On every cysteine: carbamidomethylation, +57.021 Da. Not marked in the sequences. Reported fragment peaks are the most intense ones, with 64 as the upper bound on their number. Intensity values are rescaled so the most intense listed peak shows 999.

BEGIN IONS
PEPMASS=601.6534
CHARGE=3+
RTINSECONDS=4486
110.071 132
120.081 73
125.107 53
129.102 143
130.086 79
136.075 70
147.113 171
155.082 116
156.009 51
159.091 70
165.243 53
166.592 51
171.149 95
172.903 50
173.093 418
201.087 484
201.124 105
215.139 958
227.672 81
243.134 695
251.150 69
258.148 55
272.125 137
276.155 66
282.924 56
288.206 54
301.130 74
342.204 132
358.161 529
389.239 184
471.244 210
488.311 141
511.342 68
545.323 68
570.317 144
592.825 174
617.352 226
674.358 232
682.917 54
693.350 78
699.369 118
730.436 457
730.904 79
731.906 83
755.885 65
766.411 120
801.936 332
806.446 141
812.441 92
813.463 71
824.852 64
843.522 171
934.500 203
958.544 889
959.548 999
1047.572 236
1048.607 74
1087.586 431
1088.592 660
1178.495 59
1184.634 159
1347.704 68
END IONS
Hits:
* AEAAIYHLQLFEELR	very strong
Modified residues: none
Chemical formula: C83H127N21O24
Monoisotopic mass: 1801.9363 Da
Share of listed intensity explained: 26%
Bonds covered: 10 of 14
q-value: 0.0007
Protein match: Pyruvate kinase PKM (PKM, P14618)
Taxon: Homo sapiens
Neutral mass: 1801.938 Da
Termini: one end was not made by the enzyme
Stretches of unproven order: A1-E2, F11-E13, L14-R15
Matched peaks: 288.206 (y2); 693.350 (y5); 806.446 (y6); 934.500 (y7); 1047.572 (y8); 1184.634 (y9); 592.825 (y9^2); 1347.704 (y10); 674.358 (y10^2); 730.904 (y11^2); 766.411 (y12^2); 801.936 (y13^2); 201.087 (b2); 272.125 (b3); 173.093 (a2); 110.071 (imm. H); 120.081 (imm. F); 136.075 (imm. Y)

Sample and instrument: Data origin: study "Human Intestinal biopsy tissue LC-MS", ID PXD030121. Origin (species): Homo sapiens. The sample: material: colon biopsy tissue; clinical group: severe ulcerative colitis; treatment: none (no infliximab history). Protease for the digest: trypsin. Spectra were recorded on Orbitrap Exploris 480 using HCD fragmentation.